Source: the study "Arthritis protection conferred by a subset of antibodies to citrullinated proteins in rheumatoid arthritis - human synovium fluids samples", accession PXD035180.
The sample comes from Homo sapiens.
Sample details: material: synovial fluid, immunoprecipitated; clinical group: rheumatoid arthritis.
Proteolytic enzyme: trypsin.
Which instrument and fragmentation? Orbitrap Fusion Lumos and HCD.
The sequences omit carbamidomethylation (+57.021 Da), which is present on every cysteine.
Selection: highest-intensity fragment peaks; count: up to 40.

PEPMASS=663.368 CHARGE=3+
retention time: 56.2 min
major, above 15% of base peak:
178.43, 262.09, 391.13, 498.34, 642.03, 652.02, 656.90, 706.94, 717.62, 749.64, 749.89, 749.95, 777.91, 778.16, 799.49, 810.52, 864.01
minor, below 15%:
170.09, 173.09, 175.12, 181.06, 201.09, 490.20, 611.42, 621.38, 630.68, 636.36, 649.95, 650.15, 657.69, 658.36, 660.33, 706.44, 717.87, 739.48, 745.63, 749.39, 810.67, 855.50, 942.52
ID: NM[+15.9949]EVSVATTTKAQIPILR (confidence 99%)
PTMs: oxidation on M2
Formula: C85H150N24O28S
Intensity explained: 59%
Order taken from the database: N1-M2, T8-K11, P15-L17
Labelled peaks:
749.95 y14^2+
864.01 y16^2+
799.49 y15^2+
262.09 b2
656.90 y12^2+
642.03 precursor-CH4SO^3+
810.52 y7
391.13 b3
498.34 y4
706.94 y13^2+ isotope
706.44 y13^2+
490.20 b4
173.09 AT internal
621.38 y11^2+
739.48 y6
657.69 precursor-NH3^3+
175.12 y1
611.42 y5